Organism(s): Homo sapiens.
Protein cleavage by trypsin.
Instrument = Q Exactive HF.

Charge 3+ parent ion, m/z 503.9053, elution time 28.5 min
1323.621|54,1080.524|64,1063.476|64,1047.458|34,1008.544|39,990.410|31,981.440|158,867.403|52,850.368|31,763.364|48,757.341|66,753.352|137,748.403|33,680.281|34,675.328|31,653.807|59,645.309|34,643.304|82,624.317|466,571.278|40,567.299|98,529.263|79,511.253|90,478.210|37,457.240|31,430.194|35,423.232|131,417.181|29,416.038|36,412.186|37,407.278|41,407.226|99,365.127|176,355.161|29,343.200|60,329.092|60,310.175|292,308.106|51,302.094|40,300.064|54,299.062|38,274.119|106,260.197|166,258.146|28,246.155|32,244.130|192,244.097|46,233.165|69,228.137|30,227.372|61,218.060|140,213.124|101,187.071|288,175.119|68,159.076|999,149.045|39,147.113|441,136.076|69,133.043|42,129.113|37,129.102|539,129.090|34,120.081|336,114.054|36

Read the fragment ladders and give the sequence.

The precursor at m/z 503.9053, charge 3+, has a neutral mass of 1508.694 Da.

We read the y series from the C-terminus, starting from water plus a proton (19.018):
y1 147.113: +128.095 = K
y2 260.197: +113.084 = L/I
y4 567.299: +307.102 = a mass that would fit C(+57.02) + F
y5 624.317: +57.018 = G
y6 753.352: +129.035 = E
y7 867.403: +114.051 = N
y8 981.440: +114.037 = N
y9 1080.524: +99.084 = V
Mass difference, last y ion to MH+: 429.18 = a gap, left open

We read the b series from the N-terminus, starting from a proton (1.007):
b ion 187.071: +186.064 = a mass that would fit W, or A + D, or E + G
b ion 302.094: +115.023 = D
b ion 430.194: +128.100 = K
b ion 529.263: +99.069 = V
b ion 643.304: +114.041 = N
b ion 757.341: +114.037 = N

These singly charged ions give only part of the sequence: <186.064>DKVNNEG<307.102>LK. Mass does not tell L from I, so L stands for either.

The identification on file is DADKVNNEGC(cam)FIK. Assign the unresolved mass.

DA accounts for the 186.064 gap (calc. 186.064).
C(cam)F accounts for the 307.102 gap (calc. 307.099).
Peptide mass: 1508.693 Da (calculated).

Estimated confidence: 99%
Interpreted peaks: [(147.113, "y1"), (260.197, "y2"), (567.299, "y4"), (624.317, "y5"), (753.352, "y6"), (867.403, "y7"), (981.440, "y8"), (1080.524, "y9"), (1323.621, "y11"), (187.071, "b2"), (302.094, "b3"), (430.194, "b4"), (529.263, "b5"), (643.304, "b6"), (757.341, "b7"), (129.102, "y1-H2O"), (850.368, "y7-NH3"), (1063.476, "y9-NH3"), (653.807, "y11-NH3(2+)"), (412.186, "b4-H2O"), (511.253, "b5-H2O"), (159.076, "a2"), (218.060, "internal GC(cam)"), (244.130, "internal DK"), (308.106, "internal C(cam)F"), (343.200, "internal DKV"), (365.127, "internal GC(cam)F"), (457.240, "internal DKVN"), (478.210, "internal GC(cam)FI"), (120.081, "imm. F"), (133.043, "imm. C(cam)")]